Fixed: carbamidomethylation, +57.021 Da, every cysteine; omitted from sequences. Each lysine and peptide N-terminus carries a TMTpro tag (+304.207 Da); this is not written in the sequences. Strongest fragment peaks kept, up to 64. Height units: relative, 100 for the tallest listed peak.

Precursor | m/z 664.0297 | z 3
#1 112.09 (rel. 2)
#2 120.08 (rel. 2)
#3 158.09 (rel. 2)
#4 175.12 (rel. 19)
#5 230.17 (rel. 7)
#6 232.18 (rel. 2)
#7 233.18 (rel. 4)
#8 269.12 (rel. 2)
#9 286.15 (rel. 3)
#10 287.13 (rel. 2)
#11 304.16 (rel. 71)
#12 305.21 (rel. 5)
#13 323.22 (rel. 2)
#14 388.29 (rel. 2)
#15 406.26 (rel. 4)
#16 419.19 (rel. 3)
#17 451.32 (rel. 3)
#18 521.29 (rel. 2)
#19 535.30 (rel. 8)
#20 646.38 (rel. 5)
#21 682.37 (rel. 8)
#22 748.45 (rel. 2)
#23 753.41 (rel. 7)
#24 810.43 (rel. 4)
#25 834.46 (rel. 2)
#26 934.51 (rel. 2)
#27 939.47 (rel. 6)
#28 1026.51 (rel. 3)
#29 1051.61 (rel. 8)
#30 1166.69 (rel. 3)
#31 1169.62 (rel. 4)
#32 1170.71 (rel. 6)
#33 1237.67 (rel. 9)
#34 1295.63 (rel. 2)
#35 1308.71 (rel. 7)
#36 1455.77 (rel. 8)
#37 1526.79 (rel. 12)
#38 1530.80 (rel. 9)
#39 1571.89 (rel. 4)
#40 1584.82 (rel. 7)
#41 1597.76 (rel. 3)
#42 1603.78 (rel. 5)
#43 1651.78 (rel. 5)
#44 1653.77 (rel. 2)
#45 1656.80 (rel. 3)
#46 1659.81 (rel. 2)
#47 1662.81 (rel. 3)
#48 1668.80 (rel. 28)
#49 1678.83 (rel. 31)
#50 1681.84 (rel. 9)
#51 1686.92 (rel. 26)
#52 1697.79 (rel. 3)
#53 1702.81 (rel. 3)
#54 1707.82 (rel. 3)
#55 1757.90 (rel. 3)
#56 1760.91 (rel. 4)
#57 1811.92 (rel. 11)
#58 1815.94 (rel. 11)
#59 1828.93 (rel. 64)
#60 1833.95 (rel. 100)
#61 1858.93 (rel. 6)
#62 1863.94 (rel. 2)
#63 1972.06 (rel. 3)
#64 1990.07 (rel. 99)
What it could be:
1. TEFAGESLKDER [firm, 99%]
Chemical formula: C74[13C]14H142N18[15N]4O29; Error: +0.4 ppm; Explained intensity: 46%; Precursor neutral mass: 1989.067 Da; Stretches of unproven order: L8-K9
Peak annotations:
mz,ion
1990.07,p
304.16,y2
1686.92,b10
175.12,y1
1237.67,y8
1455.77,y10
682.37,b3
535.30,b2
1051.61,y6
753.41,b4
1584.82,y11
1308.71,y9
939.47,b6
305.21,cleaved tag
810.43,b5
406.26,b1
1571.89,b9
419.19,y3
1026.51,b7
286.15,y2-18
120.08,imm(F)
158.09,y1-17
287.13,y2-17
748.45,internal SLKD
834.46,y4-17
112.09,imm(R-17)

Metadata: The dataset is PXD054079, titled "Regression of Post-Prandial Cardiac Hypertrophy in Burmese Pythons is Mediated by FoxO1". Source species: Python bivittatus. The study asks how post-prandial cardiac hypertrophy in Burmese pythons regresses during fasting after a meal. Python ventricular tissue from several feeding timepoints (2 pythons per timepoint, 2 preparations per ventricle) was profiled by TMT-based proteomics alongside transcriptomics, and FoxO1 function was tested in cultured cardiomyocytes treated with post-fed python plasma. Peptides were generated by digestion with trypsin. Measured on Q Exactive HF-X. Multiply charged fragments may be listed at their singly charged m/z, since the data were charge-deconvoluted.